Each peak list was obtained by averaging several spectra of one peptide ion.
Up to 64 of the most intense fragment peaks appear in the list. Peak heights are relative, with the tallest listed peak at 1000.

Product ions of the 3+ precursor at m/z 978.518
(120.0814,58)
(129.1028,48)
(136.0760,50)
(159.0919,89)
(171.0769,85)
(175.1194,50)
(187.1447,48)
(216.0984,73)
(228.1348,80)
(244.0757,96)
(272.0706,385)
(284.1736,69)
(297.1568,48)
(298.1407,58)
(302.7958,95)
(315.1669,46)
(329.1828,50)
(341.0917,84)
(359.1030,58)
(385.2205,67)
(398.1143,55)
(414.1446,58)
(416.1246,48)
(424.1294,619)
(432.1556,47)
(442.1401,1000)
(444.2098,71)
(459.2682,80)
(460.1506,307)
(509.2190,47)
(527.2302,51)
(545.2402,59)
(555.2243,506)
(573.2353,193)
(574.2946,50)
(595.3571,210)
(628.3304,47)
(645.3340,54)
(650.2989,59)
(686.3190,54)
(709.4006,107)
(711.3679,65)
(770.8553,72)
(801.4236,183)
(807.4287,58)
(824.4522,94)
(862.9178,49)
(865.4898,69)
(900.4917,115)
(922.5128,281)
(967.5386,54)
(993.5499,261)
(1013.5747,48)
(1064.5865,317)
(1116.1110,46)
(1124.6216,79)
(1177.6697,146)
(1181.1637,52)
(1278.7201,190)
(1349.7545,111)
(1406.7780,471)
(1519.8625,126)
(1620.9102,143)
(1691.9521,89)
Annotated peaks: b4-H2O at 442.1401, b5-H2O at 555.2243, y15 at 1406.7780, b2 at 272.0706, y11 at 1064.5865, b4 at 460.1506, y9 at 922.5128, y10 at 993.5499, y5 at 595.3571, b5 at 573.2353, y13 at 1278.7201, y12 at 1177.6697, y17 at 1620.9102, y16 at 1519.8625, y14 at 1349.7545, y6 at 709.4006, a2 at 244.0757, y18 at 1691.9521, b3-H2O at 341.0917, IN internal at 228.1348, y23++ at 1124.6216, NT internal at 216.0984, NTVE internal at 444.2098, y8 at 865.4898, y2 at 284.1736, y3 at 385.2205, a5 at 545.2402, b3 at 359.1030, y20++ at 967.5386, b6 at 686.3190, y24++ at 1181.1637, INT internal at 329.1828, y1-H2O at 129.1028, NTV-H2O internal at 297.1568, a4 at 432.1556, y23-NH3++ at 1116.1110, NTV internal at 315.1669
Potential peptides: {"Q(pyro)C(cam)STLINTVELATLGATLAAGGVNPLTHK": "99%"}
PTMs: cyclisation to pyroglutamate on Q1 and carbamidomethylation on C2 | Monoisotopic mass: 2932.5328 Da | Matched intensity: 72% | Backbone bonds with an ion: 21 of 28

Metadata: Biological source: Escherichia coli. Fragmentation was carried out by HCD.